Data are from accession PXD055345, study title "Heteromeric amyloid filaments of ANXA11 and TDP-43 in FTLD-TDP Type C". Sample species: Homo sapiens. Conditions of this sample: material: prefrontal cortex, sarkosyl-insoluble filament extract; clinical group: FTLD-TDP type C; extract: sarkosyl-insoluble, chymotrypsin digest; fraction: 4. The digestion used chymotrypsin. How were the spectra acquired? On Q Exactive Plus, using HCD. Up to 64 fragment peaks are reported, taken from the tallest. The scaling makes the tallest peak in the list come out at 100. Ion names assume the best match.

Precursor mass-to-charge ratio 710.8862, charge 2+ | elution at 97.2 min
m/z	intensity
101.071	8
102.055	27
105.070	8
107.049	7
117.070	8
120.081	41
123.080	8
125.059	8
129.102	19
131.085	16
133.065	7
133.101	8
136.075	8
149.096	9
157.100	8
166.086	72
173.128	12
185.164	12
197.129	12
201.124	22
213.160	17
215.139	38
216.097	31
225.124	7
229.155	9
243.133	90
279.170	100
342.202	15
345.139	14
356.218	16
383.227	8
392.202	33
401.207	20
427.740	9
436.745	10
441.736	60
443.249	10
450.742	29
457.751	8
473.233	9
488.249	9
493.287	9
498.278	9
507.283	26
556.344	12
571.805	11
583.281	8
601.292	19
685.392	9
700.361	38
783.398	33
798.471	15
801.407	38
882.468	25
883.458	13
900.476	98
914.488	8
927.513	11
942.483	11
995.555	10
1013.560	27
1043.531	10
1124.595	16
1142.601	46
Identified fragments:
166.086  y1 +F
279.170  y2 +L
216.097  b2 +SQ
345.139  b3 +E
473.233  b4 +K
601.292  b5 +Q
700.361  b6 +V
801.407  b7 +T
401.207  b7++
900.476  b8 +V
450.742  b8++
1013.560  b9 +L
507.283  b9++
1142.601  b10 +E
571.805  b10++
583.281  b5-H2O
783.398  b7-H2O
392.202  b7-H2O++
882.468  b8-H2O
883.458  b8-NH3
441.736  b8-H2O++
995.555  b9-H2O
498.278  b9-H2O++
1124.595  b10-H2O
173.128  int. VT-CO
185.164  int. VL-CO
201.124  int. VT
213.160  int. VL
215.139  int. LE-CO
225.124  int. LE-H2O
243.133  int. LE
342.202  int. VLE
356.218  int. LEL
443.249  int. TVLE
101.071  Q immonium
102.055  E immonium
120.081  F immonium
Top candidate: SQEKQVTVLELF 0.99
Theoretical neutral mass: 1419.7609 Da
Precursor error: -2.2 ppm
Matched intensity: 81%
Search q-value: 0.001
Precursor neutral mass: 1419.758 Da
Cleavage: one end was not made by the enzyme
Order not fixed by the main ion series: S1-Q2